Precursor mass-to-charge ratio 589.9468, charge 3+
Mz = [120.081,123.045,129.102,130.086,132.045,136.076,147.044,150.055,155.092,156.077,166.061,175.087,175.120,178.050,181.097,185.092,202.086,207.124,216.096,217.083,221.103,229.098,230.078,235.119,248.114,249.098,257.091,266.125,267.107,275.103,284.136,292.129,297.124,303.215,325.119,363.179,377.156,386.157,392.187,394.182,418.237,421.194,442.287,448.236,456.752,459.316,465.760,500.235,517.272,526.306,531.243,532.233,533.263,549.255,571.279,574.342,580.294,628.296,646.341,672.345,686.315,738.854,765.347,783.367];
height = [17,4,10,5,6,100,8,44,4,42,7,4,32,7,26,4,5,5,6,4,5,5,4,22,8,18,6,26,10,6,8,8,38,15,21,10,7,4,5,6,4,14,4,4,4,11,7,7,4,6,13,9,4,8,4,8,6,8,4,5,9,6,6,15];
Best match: YQTTDNDQIDDKRR
ID confidence: high
Lower-ranked matches: -
Mods: none | Formula: C71H114N24O29 | Intensity explained: 26% | Cleavages seen: 6 of 13 | Neutral mass: 1766.819 Da | Order not shown by the fragments: Y1-Q2, T3-D5, N6-D7, Q8-D10, K12-R13
Assigned peaks:
136.076,imm Y
175.120,y1
275.103,b2-NH3
292.129,b2
442.287,y3-NH3
456.752,y7-H2O²⁺
459.316,y3
465.760,y7²⁺
574.342,y4
580.294,y9²⁺
672.345,y5-NH3
738.854,y12²⁺

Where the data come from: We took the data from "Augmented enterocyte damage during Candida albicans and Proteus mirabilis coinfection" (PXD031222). Organisms in this study: Candida albicans and Proteus mirabilis HI4320. Sample details: strain: HI4320; medium: KBM cell culture medium; treatment: none (unconditioned medium); time: 5 h. Cleaved with trypsin. MS instrument: Q Exactive HF.